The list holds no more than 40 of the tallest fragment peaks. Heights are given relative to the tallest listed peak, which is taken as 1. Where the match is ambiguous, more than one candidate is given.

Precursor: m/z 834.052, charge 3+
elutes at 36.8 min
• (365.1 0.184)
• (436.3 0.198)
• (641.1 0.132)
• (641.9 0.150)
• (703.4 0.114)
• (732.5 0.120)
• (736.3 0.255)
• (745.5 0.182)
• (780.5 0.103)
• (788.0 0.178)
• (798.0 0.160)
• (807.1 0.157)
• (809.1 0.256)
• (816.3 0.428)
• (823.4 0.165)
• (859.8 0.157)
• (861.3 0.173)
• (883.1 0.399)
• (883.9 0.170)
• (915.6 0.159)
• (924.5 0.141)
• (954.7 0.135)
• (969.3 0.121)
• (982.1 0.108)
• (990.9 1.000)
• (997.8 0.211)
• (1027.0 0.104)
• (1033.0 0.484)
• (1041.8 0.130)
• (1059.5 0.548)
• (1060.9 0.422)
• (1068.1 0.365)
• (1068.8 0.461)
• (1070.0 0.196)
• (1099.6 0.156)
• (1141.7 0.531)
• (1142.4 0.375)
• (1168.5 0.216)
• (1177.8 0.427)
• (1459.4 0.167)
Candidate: TFIGTPYEQM(+15.99)DC(+57.02)SAFTQAAFAK (confidence 90%)
Monoisotopic mass: 2499.1086 Da
Share of listed intensity explained: 63%
Backbone bonds with an ion: 11 of 21
Measured neutral mass: 2499.134 Da
Peak assignments: {"990.9": "y17++", "1059.5": "b19-H2O++", "1141.7": "b20++", "1033.0": "b18++", "1068.8": "b19++", "1177.8": "b21++", "1060.9": "y19-H2O++", "883.1": "b15++", "809.1": "b14++", "736.3": "y7", "1168.5": "b21-H2O++", "997.8": "b17++", "436.3": "y4", "365.1": "y3", "861.3": "y15++", "1459.4": "b12", "924.5": "b16-H2O++", "641.1": "b11-H2O++", "732.5": "y13++", "780.5": "b7"}

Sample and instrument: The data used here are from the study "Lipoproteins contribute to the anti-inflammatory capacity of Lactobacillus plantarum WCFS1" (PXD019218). The specimen is from Lactiplantibacillus plantarum WCFS1. Experimental condition: strain: WCFS1; material: culture supernatant proteins; medium: chemically defined medium; extract: TCA precipitation, SDS-PAGE gel slices; genotype: wild type; fraction: gel slice 1. Protein cleavage by trypsin. These are CID spectra acquired on LTQ Orbitrap. Fragment tolerance: 0.5 m/z.